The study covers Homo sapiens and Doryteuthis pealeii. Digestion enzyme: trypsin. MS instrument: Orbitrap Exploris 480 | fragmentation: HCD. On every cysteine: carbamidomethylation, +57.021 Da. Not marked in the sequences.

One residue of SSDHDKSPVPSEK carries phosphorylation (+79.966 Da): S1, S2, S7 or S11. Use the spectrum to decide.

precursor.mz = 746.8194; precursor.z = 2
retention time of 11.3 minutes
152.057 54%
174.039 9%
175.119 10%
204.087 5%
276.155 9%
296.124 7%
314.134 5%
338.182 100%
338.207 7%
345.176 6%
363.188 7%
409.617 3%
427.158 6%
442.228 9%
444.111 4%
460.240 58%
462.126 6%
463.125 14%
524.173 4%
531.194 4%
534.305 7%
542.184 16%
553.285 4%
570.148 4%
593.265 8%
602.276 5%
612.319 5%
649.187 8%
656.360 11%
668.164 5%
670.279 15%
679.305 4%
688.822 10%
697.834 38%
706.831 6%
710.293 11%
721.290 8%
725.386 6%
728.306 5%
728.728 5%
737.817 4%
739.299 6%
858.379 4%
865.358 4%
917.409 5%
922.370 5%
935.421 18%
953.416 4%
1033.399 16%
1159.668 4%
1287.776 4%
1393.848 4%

With the modification on S7 there is a fit to y(4) at 460.240, y(6) at 656.360 and b(9) at 1033.399; with it on S11 there is not. The assignment to S7 agrees with b(4) at 427.158, b(5) at 542.184 and b(6) at 670.279, while the assignment to S2 does not. Evidence: b(4) at 427.158, b(5) at 542.184 and b(6) at 670.279. Fits S7. Does not fit S1. The peptide is SSDHDKS(ph)PVPSEK, with the modification on S7.

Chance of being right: 99%
Peak annotations: 276.155 is y(2) | 363.188 is y(3) | 460.240 is y(4) | 656.360 is y(6) | 602.276 is y(10)²⁺ | 427.158 is b(4) | 542.184 is b(5) | 670.279 is b(6) | 1033.399 is b(9) | 345.176 is y(3)-H2O | 442.228 is y(4)-H2O | 725.386 is y(7)-H3PO4 | 553.285 is y(10)-H3PO4²⁺ | 593.265 is y(10)-H2O²⁺ | 524.173 is b(5)-H2O | 739.299 is b(7)-H3PO4 | 935.421 is b(9)-H3PO4 | 697.834 is prec-H3PO4²⁺ | 737.817 is prec-H2O²⁺ | 296.124 is internal PSE-H2O | 314.134 is internal PSE